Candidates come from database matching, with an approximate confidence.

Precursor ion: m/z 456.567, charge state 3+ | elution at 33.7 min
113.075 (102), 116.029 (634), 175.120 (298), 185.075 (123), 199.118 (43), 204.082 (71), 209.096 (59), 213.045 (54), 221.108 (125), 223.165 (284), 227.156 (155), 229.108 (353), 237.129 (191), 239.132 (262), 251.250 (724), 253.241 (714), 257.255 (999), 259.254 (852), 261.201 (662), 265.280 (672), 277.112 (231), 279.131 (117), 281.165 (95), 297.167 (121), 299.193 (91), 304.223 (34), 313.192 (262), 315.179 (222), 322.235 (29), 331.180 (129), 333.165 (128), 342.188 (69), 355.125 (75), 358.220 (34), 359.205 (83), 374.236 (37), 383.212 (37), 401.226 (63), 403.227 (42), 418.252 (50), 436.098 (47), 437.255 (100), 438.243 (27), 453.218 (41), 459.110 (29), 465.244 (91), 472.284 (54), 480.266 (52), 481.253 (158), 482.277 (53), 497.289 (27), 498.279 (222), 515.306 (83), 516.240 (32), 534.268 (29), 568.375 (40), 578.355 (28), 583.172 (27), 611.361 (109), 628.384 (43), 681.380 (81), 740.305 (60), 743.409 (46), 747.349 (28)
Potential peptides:
1. [+304.2071]-C[+57.0215]C[+57.0215]DIPSRR, 90%
Elemental formula: C48[13C]7H95N17[15N]2O17S2; Share of listed intensity explained: 11%; Bond coverage: 6 of 7; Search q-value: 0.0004; Residues whose order the peaks leave open: S6-R7
What each peak is: 175.120 is y1+, 418.252 is y3+, 515.306 is y4+, 628.384 is y5+, 743.409 is y6+, 465.244 is b1+, 740.305 is b3+, 401.226 is y3-NH3+, 497.289 is y4-H2O+, 498.279 is y4-NH3+, 611.361 is y5-NH3+, 437.255 is a1+

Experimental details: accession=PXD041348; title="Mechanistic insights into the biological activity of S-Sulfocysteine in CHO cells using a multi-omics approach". The material is from Cricetulus griseus. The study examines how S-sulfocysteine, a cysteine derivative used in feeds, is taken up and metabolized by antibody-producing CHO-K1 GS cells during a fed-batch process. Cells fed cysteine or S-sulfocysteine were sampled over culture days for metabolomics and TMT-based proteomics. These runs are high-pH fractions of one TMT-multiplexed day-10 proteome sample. Conditions of this sample: run type: fraction series; strain: CHO-K1 GS; material: cells; extract: tryptic peptides, high pH reversed-phase fraction; fraction: fraction 2. Proteins were proteolysed with trypsin. Note that the instrument was timsTOF Pro.